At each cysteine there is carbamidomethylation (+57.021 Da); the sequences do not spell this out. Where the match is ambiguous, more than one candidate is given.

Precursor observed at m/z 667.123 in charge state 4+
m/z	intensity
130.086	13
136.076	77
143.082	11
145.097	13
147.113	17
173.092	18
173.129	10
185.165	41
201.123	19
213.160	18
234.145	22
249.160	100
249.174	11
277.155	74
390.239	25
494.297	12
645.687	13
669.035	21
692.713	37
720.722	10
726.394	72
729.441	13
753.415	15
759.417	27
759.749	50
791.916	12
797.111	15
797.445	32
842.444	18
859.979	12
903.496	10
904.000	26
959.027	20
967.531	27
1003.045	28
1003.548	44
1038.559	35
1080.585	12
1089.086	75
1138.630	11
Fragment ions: {"147.113": "y1+", "234.145": "y2+", "494.297": "y4+", "859.979": "y15++", "903.496": "y16++", "967.531": "y17++", "1003.045": "y18++", "669.035": "y18+++", "1038.559": "y19++", "692.713": "y19+++", "1089.086": "y20++", "726.394": "y20+++", "1138.630": "y21++", "759.417": "y21+++", "797.111": "y22+++", "277.155": "b2+", "390.239": "b3+", "130.086": "y1-NH3+", "1080.585": "y20-NH3++", "249.160": "a2+", "143.082": "int(AA)", "145.097": "int(TA-CO)", "173.092": "int(TA)", "173.129": "int(VT-CO)", "185.165": "int(LV-CO)", "201.123": "int(VT)", "213.160": "int(LV)", "136.076": "immonium Y", "759.749": "y21+++ isotope", "797.445": "y22+++ isotope", "1003.548": "y18++ isotope"}
Rank 1: LYLVTAAQSTGAVRNERIIDFLSK, good
Modified residues: none
Molecular formula: C119H197N33O36
Calculated monoisotopic mass: 2664.4599 Da
Protein match: WD repeat-containing protein 91 (LOC113505458, A0A7E5WUX1)
Species: Trichoplusia ni
Stretches of unproven order: L1-Y2, T10-D20, F21-L22

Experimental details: The sample material stems from Trichoplusia ni. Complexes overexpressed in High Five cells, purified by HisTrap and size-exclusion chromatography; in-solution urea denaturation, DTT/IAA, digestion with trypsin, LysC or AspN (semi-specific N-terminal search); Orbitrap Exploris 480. Sample conditions: strain: High Five cells; material: purified recombinant human UBR4/KCMF1/CALM1 complex with copurified insect proteins; extract: HisTrap affinity and size-exclusion purification. The protein sample was treated with trypsin for digestion. MS/MS on Orbitrap Exploris 480, fragmentation by HCD.